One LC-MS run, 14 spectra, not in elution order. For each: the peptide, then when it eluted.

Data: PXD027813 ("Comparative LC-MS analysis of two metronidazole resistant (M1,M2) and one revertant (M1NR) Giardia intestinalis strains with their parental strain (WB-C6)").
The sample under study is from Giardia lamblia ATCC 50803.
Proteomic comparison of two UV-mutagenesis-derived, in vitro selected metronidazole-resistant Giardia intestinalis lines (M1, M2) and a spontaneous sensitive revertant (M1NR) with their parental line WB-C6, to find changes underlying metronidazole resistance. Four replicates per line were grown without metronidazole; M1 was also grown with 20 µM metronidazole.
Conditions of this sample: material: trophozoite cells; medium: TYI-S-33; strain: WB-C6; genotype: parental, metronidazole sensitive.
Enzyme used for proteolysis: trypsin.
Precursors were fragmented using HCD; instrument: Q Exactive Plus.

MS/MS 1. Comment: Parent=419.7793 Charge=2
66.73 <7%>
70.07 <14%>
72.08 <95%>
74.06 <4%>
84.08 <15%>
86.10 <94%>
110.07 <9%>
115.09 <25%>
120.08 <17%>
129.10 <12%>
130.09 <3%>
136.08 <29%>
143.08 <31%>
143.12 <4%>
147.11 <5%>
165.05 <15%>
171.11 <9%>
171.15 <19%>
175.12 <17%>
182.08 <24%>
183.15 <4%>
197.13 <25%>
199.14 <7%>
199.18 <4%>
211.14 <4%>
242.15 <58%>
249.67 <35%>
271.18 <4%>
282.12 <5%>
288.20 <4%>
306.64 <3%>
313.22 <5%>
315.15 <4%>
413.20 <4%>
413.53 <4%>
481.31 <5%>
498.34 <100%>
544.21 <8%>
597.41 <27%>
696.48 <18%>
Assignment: AAVVPILR [99%]
Ions assigned: imm. P 70.07 | imm. V 72.08 | imm. L/I 86.10 | a2 115.09 | b2 143.08 | int(AV-CO) 143.12 | int(AV) 171.11 | int(VV-CO) 171.15 | y1 175.12 | int(PI-CO) 183.15 | int(VP) 197.13 | int(VV) 199.14 | int(PI) 211.14 | b3 242.15 | y4++ 249.67 | y2-NH3 271.18 | y2 288.20 | y4-NH3 481.31 | y4 498.34 | y5 597.41 | y6 696.48
tR = 52.3 min

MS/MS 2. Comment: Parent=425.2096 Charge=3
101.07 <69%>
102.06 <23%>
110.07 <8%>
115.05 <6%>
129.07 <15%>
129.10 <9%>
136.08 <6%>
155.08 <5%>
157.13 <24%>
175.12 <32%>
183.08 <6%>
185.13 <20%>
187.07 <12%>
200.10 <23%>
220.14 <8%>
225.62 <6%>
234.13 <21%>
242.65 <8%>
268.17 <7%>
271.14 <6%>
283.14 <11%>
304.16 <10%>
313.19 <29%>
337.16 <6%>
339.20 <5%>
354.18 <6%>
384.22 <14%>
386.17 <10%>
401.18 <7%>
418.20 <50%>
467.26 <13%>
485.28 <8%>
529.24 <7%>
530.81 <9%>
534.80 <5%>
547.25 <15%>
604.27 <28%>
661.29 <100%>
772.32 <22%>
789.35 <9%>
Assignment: LAQATQGGENER [99%]
Ions assigned: imm. Q 101.07 | imm. E 102.06 | int(GG) 115.05 | a2 157.13 | y1 175.12 | b2 185.13 | int(GE) 187.07 | int(AQ) 200.10 | int(AQA) 271.14 | y2 304.16 | b3 313.19 | b4 384.22 | y7-H2O++ 386.17 | y3-NH3 401.18 | y3 418.20 | b5-H2O 467.26 | b5 485.28 | y4-H2O 529.24 | y4 547.25 | y5 604.27 | y6 661.29 | y7-NH3 772.32 | y7 789.35
tR = 13.2 min

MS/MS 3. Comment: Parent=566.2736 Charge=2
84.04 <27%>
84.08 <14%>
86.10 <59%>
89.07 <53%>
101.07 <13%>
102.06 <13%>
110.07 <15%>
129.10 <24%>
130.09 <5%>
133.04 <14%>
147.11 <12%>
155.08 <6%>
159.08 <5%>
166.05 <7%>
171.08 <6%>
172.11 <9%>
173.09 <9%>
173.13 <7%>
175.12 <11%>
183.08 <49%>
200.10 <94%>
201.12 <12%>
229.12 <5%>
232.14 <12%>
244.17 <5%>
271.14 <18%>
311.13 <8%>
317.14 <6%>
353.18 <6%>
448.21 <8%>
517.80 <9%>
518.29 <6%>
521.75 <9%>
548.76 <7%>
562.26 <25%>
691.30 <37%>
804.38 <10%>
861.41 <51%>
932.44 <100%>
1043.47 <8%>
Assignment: AQAGLENSEGR [99%]
Ions assigned: imm. E-H2O 84.04 | imm. L/I 86.10 | imm. Q 101.07 | imm. E 102.06 | a2 172.11 | y1 175.12 | b2-NH3 183.08 | b2 200.10 | y2 232.14 | b3 271.14 | b4-NH3 311.13 | y4 448.21 | y10-H2O++ 521.75 | y5 562.26 | y6 691.30 | y7 804.38 | y8 861.41 | y9 932.44 | y10-NH3 1043.47
tR = 16.5 min

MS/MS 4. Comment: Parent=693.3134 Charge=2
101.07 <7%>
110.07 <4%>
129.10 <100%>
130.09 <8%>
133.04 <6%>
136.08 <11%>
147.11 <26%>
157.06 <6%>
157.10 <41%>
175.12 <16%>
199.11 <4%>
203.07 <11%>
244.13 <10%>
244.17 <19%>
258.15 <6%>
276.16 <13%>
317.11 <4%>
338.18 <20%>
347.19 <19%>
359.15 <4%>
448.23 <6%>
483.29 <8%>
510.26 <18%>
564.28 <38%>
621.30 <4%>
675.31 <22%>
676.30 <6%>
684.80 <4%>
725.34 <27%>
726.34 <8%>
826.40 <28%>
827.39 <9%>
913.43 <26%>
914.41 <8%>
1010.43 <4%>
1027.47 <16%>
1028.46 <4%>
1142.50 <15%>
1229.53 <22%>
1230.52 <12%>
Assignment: GVSDNSTSQYAEK [99%]
Ions assigned: imm. Q 101.07 | a2 129.10 | y1-NH3 130.09 | imm. Y 136.08 | y1 147.11 | b2 157.10 | int(SD) 203.07 | b3 244.13 | y2-H2O 258.15 | y2 276.16 | int(SDN) 317.11 | y3 347.19 | b4 359.15 | y4 510.26 | y5-NH3 621.30 | prec-NH3++ 684.80 | y6 725.34 | y7 826.40 | y8 913.43 | y9-NH3 1010.43 | y9 1027.47 | y10 1142.50 | y11 1229.53
tR = 22.6 min

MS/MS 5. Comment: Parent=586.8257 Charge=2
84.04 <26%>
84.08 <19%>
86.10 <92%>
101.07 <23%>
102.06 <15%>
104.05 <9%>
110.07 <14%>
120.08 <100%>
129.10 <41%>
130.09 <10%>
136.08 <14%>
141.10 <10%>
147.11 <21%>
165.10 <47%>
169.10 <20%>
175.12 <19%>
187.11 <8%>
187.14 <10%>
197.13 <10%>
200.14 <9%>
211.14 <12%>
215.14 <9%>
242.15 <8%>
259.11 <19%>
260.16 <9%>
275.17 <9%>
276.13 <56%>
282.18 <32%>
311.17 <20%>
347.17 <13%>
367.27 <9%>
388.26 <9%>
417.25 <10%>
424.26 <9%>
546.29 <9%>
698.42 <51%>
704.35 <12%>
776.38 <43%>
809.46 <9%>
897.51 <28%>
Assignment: FQAQPNVIQK [99%]
Ions assigned: imm. Q-NH3 84.04 | imm. K-NH3 84.08 | imm. L/I 86.10 | imm. Q 101.07 | imm. F 120.08 | y1-H2O 129.10 | y1-NH3 130.09 | y1 147.11 | int(IQ) 242.15 | b2-NH3 259.11 | y2 275.17 | b2 276.13 | int(PNV) 311.17 | b3 347.17 | y3 388.26 | int(PNVI) 424.26 | y6 698.42 | y7-NH3 809.46 | y8 897.51
tR = 37.8 min

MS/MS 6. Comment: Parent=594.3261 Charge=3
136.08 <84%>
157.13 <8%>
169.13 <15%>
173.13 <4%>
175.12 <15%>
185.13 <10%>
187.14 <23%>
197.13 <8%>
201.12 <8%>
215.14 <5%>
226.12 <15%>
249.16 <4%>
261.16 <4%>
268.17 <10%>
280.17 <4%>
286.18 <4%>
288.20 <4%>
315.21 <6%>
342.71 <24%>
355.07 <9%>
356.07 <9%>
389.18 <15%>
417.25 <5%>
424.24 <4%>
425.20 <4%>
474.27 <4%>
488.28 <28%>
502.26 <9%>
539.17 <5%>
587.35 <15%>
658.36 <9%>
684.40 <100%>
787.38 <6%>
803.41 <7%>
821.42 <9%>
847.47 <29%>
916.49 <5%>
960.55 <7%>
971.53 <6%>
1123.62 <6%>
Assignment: IATFPQYLYPVALER [99%]
Ions assigned: imm. Y 136.08 | a2 157.13 | int(PV-CO) 169.13 | y1 175.12 | b2 185.13 | int(PV) 197.13 | int(PQ) 226.12 | b3-H2O 268.17 | b3 286.18 | y6++ 342.71 | int(PQY) 389.18 | y3 417.25 | y7++ 424.24 | y4 488.28 | int(PQYL) 502.26 | y5 587.35 | b6 658.36 | y6 684.40 | b7-H2O 803.41 | b7 821.42 | y7 847.47 | b8-H2O 916.49 | y8 960.55 | y9 1123.62
tR = 97.5 min

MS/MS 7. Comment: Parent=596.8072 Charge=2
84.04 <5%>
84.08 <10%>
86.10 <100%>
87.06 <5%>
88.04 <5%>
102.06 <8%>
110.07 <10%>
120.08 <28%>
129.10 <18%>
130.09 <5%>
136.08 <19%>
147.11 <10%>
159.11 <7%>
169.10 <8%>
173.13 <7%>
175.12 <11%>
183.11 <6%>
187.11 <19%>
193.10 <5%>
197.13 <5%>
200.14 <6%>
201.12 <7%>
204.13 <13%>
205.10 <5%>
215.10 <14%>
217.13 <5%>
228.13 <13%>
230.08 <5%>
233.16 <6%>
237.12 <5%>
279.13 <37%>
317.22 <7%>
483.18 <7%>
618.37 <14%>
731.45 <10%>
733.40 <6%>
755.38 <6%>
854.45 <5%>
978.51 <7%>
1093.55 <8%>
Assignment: VDSC[+57.0215]LGMLLGK [99%]
Ions assigned: imm. K-NH3 84.08 | imm. L/I 86.10 | imm. D 88.04 | y1-H2O 129.10 | y1-NH3 130.09 | y1 147.11 | a2 187.11 | y2 204.13 | b2 215.10 | y3 317.22 | y6 618.37 | y7 731.45 | y9 978.51
tR = 77.4 min

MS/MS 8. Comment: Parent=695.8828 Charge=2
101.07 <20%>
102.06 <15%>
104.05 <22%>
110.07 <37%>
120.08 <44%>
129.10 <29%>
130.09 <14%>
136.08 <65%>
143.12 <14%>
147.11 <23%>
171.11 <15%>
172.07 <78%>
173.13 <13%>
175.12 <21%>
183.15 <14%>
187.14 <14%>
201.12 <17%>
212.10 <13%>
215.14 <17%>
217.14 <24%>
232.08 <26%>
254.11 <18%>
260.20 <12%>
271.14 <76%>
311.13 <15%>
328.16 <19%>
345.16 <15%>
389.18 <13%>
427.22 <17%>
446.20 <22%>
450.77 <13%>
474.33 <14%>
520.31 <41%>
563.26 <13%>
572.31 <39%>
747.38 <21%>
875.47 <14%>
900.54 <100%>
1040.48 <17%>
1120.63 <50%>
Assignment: NGVGYPTIDTLLK [99%]
Ions assigned: y1-H2O 129.10 | y1-NH3 130.09 | imm. Y 136.08 | y1 147.11 | b2 172.07 | int(TI-CO) 187.14 | int(TI) 215.14 | b3-NH3 254.11 | y2 260.20 | b3 271.14 | b4-NH3 311.13 | b4 328.16 | int(PTID) 427.22 | y8++ 450.77 | y4 474.33 | y8 900.54 | y10 1120.63
tR = 83.3 min

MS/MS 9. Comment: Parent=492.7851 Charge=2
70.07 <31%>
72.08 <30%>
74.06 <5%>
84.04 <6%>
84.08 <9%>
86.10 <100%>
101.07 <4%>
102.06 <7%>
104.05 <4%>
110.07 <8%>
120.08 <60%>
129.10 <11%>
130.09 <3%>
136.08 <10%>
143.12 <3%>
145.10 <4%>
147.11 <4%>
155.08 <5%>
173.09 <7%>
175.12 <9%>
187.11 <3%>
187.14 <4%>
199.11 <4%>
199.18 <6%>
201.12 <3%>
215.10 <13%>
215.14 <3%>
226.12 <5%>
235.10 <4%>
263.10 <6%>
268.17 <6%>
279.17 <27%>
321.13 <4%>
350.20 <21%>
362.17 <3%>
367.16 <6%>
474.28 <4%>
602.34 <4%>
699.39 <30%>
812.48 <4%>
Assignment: ATLPQWLR [99%]
Ions assigned: imm. P 70.07 | imm. T 74.06 | imm. Q-NH3 84.04 | imm. L/I 86.10 | imm. Q 101.07 | a2 145.10 | b2-H2O 155.08 | b2 173.09 | y1 175.12 | int(TL-CO) 187.14 | int(TL) 215.14 | int(PQ) 226.12 | b3-H2O 268.17 | y5++ 350.20 | y3 474.28 | y4 602.34 | y5 699.39 | y6 812.48
tR = 69.8 min

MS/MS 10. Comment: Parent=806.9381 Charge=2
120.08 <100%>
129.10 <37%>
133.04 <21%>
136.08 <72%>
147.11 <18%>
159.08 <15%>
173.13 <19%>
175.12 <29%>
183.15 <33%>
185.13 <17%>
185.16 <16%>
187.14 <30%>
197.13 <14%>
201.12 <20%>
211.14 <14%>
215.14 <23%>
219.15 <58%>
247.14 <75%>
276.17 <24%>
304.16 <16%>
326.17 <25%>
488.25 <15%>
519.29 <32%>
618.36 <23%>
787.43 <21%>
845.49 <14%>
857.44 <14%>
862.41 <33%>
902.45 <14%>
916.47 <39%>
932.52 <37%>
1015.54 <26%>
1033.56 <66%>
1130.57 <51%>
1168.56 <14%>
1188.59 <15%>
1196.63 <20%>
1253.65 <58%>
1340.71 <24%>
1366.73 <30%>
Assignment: VFLGYTSNLVSSGLR [99%]
Ions assigned: imm. F 120.08 | imm. Y 136.08 | y1 175.12 | a2 219.15 | b2 247.14 | y5 519.29 | y6 618.36 | y9 932.52 | y10-H2O 1015.54 | y10 1033.56 | y11 1196.63 | y12 1253.65 | y13 1366.73
Further peaks fit a co-eluting peptide: SANPIDVEAVLAEER (2+, m/z 806.91): b2 159.08 | y2 304.16 | y7 787.43 | y8 916.47 | y10 1130.57 | y12 1340.71
tR = 83.5 min

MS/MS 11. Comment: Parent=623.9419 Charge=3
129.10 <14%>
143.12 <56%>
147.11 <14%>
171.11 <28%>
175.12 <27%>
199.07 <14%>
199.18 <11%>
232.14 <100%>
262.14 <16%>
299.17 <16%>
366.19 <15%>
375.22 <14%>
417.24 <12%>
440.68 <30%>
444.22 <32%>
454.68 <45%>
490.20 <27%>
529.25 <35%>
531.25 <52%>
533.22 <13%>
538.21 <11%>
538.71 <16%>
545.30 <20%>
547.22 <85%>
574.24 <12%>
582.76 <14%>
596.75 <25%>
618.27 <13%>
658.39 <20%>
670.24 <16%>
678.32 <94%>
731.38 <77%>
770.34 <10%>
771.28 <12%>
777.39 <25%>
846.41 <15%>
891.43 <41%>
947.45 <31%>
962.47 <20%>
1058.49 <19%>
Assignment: [+42.0106]-SSNSHDTHANVFSPDGR [99%]
Ions assigned: y1 175.12 | b2-H2O 199.07 | y2 232.14 | y4 444.22 | b8++ 454.68 | b9++ 490.20 | y5 531.25 | b10-NH3++ 538.71 | b10++ 547.22 | b11++ 596.75 | prec-NH3+++ 618.27 | b6 670.24 | y6 678.32 | y14++ 770.34 | b7 771.28 | y7 777.39 | y8 891.43 | y9 962.47
tR = 35.8 min

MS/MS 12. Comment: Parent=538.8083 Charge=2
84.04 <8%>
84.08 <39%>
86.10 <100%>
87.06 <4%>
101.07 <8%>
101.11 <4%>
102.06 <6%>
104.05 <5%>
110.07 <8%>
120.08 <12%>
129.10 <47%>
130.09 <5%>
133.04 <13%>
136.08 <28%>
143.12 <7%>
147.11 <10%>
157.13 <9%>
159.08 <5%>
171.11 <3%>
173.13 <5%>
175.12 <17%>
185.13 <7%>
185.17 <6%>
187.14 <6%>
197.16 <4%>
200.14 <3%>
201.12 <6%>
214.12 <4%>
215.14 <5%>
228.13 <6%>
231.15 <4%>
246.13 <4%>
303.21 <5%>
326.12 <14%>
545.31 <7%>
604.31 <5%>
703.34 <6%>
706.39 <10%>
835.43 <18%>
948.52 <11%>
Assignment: KLEGVEVFR [99%]
Ions assigned: imm. E-H2O 84.04 | imm. K-NH3 84.08 | imm. L/I 86.10 | a1 101.11 | imm. E 102.06 | imm. F 120.08 | y1 175.12 | y6 706.39 | y7 835.43 | y8 948.52
tR = 45.0 min

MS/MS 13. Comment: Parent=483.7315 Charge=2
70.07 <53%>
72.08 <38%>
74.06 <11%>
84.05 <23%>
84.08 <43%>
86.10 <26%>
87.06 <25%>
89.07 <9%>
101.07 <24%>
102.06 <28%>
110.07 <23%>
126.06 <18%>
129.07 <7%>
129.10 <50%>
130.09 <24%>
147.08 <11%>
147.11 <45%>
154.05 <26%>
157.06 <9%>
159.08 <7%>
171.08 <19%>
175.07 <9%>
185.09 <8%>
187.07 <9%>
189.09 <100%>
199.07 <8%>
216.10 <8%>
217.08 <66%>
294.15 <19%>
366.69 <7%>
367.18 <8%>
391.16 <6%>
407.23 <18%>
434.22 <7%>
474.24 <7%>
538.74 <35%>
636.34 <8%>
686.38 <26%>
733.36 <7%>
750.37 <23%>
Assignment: SENTQLM[+15.9949]K [99%]
Ions assigned: imm. T 74.06 | imm. E-H2O 84.05 | imm. K-NH3 84.08 | imm. L/I 86.10 | imm. N 87.06 | imm. Q 101.07 | imm. E 102.06 | y1-H2O 129.10 | y1-NH3 130.09 | y1 147.11 | a2 189.09 | b2-H2O 199.07 | b2 217.08 | y2 294.15 | y6-H2O++ 366.69 | y6-NH3++ 367.18 | y3 407.23 | y5 636.34 | y6-CH4SO 686.38 | y6-NH3 733.36 | y6 750.37
tR = 10.5 min

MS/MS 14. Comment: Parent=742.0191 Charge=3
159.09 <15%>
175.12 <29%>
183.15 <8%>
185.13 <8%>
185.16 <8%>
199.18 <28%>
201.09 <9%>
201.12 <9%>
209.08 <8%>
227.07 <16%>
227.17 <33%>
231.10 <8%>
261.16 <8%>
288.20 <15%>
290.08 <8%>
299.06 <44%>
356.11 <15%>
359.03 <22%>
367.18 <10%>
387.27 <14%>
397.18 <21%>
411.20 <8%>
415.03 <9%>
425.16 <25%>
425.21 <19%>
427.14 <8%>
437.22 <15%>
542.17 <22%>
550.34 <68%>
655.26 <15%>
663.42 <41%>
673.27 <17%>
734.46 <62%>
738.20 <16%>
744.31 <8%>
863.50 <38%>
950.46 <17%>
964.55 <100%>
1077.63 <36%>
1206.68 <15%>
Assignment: EDEADLANC[+57.0215]EITEAIYVIR [99%]
Ions assigned: y1 175.12 | int(LA) 185.13 | int(EA) 201.09 | b2-H2O 227.07 | int(TE) 231.10 | y2 288.20 | int(C[+57.0215]E) 290.08 | b3-H2O 356.11 | y3 387.27 | b4-H2O 427.14 | b5-H2O 542.17 | y4 550.34 | b6-H2O 655.26 | y5 663.42 | b6 673.27 | y6 734.46 | b7 744.31 | y7 863.50 | y8 964.55 | y9 1077.63 | y10 1206.68
tR = 109.0 min